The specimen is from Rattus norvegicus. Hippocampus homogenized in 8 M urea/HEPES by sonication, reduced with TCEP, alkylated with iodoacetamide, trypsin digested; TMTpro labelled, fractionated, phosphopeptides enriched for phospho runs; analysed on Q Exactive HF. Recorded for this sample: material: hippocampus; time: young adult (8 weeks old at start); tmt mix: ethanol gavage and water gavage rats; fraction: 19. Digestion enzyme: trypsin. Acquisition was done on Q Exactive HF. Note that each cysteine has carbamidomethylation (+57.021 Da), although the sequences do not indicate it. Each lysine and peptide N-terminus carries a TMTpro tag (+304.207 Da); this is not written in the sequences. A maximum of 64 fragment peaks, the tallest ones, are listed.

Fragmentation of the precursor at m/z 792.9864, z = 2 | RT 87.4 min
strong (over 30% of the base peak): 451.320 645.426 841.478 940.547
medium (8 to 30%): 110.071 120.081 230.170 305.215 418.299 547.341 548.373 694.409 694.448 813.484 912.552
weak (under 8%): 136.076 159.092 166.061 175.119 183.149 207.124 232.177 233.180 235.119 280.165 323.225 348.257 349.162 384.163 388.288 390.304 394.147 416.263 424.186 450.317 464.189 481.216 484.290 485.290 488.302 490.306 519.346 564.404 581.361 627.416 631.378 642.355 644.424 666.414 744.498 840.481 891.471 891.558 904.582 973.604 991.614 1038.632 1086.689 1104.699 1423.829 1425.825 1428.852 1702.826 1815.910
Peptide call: LEFFVPPK 0.99
Modified residues: only the fixed ones | Calculated mass: 1583.9572 Da | Error: +0.6 ppm | Neutral mass: 1583.958 Da
Peak labels: imm. F (120.081) | cleaved tag (305.215) | a1 (390.304) | b1 (418.299) | int EFF (424.186) | y1 (451.320) | a2 (519.346) | b2 (547.341) | y2 (548.373) | y3-18 (627.416) | y3 (645.426) | a3 (666.414) | b3 (694.409) | y4 (744.498) | a4 (813.484) | b4 (841.478) | y5 (891.558) | a5 (912.552) | b5 (940.547) | y6 (1038.632)